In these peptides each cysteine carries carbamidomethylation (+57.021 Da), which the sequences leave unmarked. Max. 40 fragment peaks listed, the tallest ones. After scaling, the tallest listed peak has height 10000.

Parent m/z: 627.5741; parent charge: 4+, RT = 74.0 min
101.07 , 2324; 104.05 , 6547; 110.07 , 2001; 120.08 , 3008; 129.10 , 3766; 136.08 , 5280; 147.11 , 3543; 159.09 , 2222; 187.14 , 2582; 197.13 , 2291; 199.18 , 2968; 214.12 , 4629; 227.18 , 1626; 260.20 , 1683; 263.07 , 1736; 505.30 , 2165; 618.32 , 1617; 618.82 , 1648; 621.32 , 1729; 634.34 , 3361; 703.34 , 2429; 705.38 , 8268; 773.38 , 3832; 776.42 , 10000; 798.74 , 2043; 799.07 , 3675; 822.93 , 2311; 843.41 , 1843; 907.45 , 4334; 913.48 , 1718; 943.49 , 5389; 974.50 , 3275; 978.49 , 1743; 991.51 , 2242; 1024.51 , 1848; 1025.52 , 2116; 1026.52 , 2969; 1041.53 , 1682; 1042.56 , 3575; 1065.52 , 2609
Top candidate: LGGLHITTICSTHGPVWTDNISK (confidence 60%)
Assignments: 110.07 imm(H), 129.10 y1-H2O, 147.11 y1, 159.09 imm(W), 618.32 y11-H2O++, 618.82 b12-H2O++, 773.38 b15++, 798.74 y22+++, 822.93 b16++, 1041.53 y9-H2O
Further peaks fit a co-eluting peptide: MNKSELISAMAAESGLTK/3 at m/z 627.65, with 505.30 y5, 634.34 y6, 705.38 y7, 776.42 y8, 907.45 y9, 974.50 b9, 978.49 y10, 1065.52 y11

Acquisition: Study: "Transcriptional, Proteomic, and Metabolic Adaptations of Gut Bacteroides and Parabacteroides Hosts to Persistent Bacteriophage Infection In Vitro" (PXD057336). The protein sample was treated with trypsin for digestion. Which instrument and fragmentation? Orbitrap Exploris 480 and HCD.